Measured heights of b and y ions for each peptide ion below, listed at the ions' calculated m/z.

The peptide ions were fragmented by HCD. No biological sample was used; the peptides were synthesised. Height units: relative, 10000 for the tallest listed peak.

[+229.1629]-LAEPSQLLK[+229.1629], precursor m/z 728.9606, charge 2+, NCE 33
343.254		3999 <b1>
376.276		4299 <y1>
414.291		3501 <b2>
457.797		300 <y6^2>
489.360		2500 <y2>
543.334		9902 <b3>
602.444		1500 <y3>
640.387		300 <b4>
727.419		600 <b5>
730.502		700 <y4>
817.534		800 <y5>
855.477		1500 <b6>
914.587		10000 <y6>
968.561		1801 <b7>
1043.630		1700 <y7>
1081.646		1700 <b8>
1114.667		3601 <y8>

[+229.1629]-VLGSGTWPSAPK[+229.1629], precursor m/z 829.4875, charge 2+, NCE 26
329.239		3999 <b1>
376.276		600 <y1>
442.323		2900 <b2>
473.328		10000 <y2>
499.344		1200 <b3>
544.366		1400 <y3>
586.376		1300 <b4>
631.398		600 <y4>
643.398		900 <b5>
665.372		500 <y11^2>
728.450		9302 <y5>
744.445		3000 <b6>
914.530		1600 <y6>
930.525		4900 <b7>
1015.577		400 <y7>
1072.599		700 <y8>
1114.609		800 <b9>
1159.631		500 <y9>
1185.646		2400 <b10>
1216.652		1400 <y10>
1329.736		1500 <y11>

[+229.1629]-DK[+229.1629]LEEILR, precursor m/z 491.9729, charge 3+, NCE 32
175.119		5200 <y1>
288.203		200 <y2>
345.197		1000 <b1>
351.731		900 <b2^2>
401.287		1300 <y3>
408.273		700 <b3^2>
472.794		2500 <b4^2>
530.330		1000 <y4>
537.316		10000 <b5^2>
565.361		2400 <y7^2>
593.858		7900 <b6^2>
650.400		4600 <b7^2>
772.456		500 <y6>
1186.708		100 <b6>

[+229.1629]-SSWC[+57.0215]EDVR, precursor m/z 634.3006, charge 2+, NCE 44
175.119		3701 <y1>
274.187		10000 <y2>
317.202		1000 <b1>
389.214		300 <y3>
404.234		1200 <b2>
590.314		900 <b3>
678.288		100 <y5>
750.344		600 <b4>
864.367		100 <y6>
879.387		300 <b5>
951.399		200 <y7>
994.414		1300 <b6>

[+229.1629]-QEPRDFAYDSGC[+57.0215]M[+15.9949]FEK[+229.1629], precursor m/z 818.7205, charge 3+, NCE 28
120.081		100 <imm F>
358.229		600 <b1>
370.716		300 <b4^2>
376.276		1500 <y1>
400.215		200 <y4^2>
428.230		2600 <b5^2>
480.230		400 <y5^2>
487.271		3301 <b2>
501.764		200 <b6^2>
505.318		1000 <y2>
508.741		100 <y6^2>
537.282		200 <b7^2>
552.257		200 <y7^2>
618.814		500 <b8^2>
652.387		1200 <y3>
676.328		10000 <b9^2>
719.844		700 <b10^2>
748.354		400 <b11^2>
799.422		500 <y4>
828.370		1100 <b12^2>
901.887		600 <b13^2>
959.453		100 <y5>
975.422		300 <b14^2>
984.445		1899 <y14^2>
1016.474		300 <y6>
1039.943		400 <b15^2>
1048.966		200 <y15^2>
1103.506		1300 <y7>
1218.533		100 <y8>
1351.648		200 <b9>
1599.702		100 <y11>

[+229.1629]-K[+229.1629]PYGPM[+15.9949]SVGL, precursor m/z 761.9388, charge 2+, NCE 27
189.123		200 <y2>
501.313		100 <b5^2>
574.831		1300 <b6^2>
587.428		3401 <b1>
618.347		3799 <b7^2>
619.312		400 <y6>
667.881		10000 <b8^2>
676.333		300 <y7>
696.391		3501 <b9^2>
847.544		500 <b3>
904.566		500 <b4>
936.450		1500 <y9>
1148.654		100 <b6>

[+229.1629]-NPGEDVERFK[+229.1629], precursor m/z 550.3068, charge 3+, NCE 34
262.176		100 <y2^2>
340.226		1500 <y3^2>
344.213		3701 <b1>
376.276		1400 <y1>
404.748		200 <y4^2>
454.282		10000 <y5^2>
498.287		300 <b3>
511.795		1600 <y6^2>
523.344		2000 <y2>
563.788		1000 <b8^2>
604.827		200 <y8^2>
627.330		900 <b4>
637.322		200 <b9^2>
653.354		4500 <y9^2>
742.357		4399 <b5>
841.425		500 <b6>
970.468		300 <b7>

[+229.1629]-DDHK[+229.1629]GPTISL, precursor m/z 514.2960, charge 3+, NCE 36
110.071		909 <imm H>
132.102		2122 <y1>
219.134		4849 <y2>
299.145		2424 <b3^2>
345.197		1818 <b1>
460.224		3940 <b2>
477.774		9092 <b4^2>
506.285		10000 <b5^2>
541.332		303 <y8^2>
554.811		303 <b6^2>
597.283		606 <b3>
605.335		5454 <b7^2>
661.877		1818 <b8^2>
705.393		909 <b9^2>

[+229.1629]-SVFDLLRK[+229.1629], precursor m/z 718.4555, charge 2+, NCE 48
317.202		10000 <b1>
376.276		5801 <y1>
379.776		800 <y4^2>
416.271		2700 <b2>
532.377		300 <y2>
563.339		1300 <b3>
678.366		7402 <b4>
758.545		2100 <y4>
791.450		1600 <b5>
873.572		300 <y5>
904.534		700 <b6>
1119.709		200 <y7>

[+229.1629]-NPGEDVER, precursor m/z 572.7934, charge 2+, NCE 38
175.119		8999 <y1>
304.162		500 <y2>
344.213		10000 <b1>
401.190		400 <y7^2>
403.230		8701 <y3>
441.266		300 <b2>
498.287		1000 <b3>
518.257		1600 <y4>
627.330		1600 <b4>
704.321		500 <y6>
742.357		9902 <b5>
801.374		7402 <y7>
841.425		1700 <b6>
970.468		2600 <b7>

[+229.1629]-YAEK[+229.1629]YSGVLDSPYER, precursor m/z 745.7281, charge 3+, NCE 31
175.119		2708 <y1>
393.234		625 <b1>
464.271		417 <b2>
475.789		625 <b4^2>
557.321		625 <b5^2>
564.278		417 <y4>
593.313		833 <b3>
600.837		1042 <b6^2>
629.348		1042 <b7^2>
651.310		8125 <y5>
678.882		1459 <b8^2>
735.424		1459 <b9^2>
766.337		417 <y6>
792.937		10000 <b10^2>
821.936		833 <y12^2>
836.453		2084 <b11^2>
879.421		625 <y7>
886.457		625 <y13^2>
921.975		1042 <y14^2>
966.511		625 <b13^2>
978.489		417 <y8>
1031.033		1666 <b14^2>
1035.510		625 <y9>
1122.543		833 <y10>
1285.606		417 <y11>

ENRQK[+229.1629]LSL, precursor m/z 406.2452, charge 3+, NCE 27
132.102		5884 <y1>
219.134		6704 <y2>
443.259		8823 <b5^2>
487.321		2471 <y6^2>
499.801		10000 <b6^2>
543.317		6470 <b7^2>

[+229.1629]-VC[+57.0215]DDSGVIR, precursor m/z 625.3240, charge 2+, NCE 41
175.119		8901 <y1>
288.203		900 <y2>
329.239		2800 <b1>
387.271		200 <y3>
444.293		700 <y4>
489.269		1200 <b2>
531.325		10000 <y5>
604.296		2700 <b3>
646.352		3601 <y6>
719.323		3799 <b4>
761.379		600 <y7>
806.355		1300 <b5>
863.377		6299 <b6>
921.409		1600 <y8>
962.445		1899 <b7>

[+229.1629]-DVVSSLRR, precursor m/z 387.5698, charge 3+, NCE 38
175.119		6201 <y1>
222.656		400 <y3^2>
266.172		500 <y4^2>
309.688		700 <y5^2>
331.220		300 <y2>
345.197		8101 <b1>
359.222		900 <y6^2>
408.756		3201 <y7^2>
444.266		10000 <b2>
493.795		600 <b7^2>
531.336		400 <y4>
543.334		1899 <b3>
618.368		1000 <y5>
630.366		500 <b4>
717.398		600 <b5>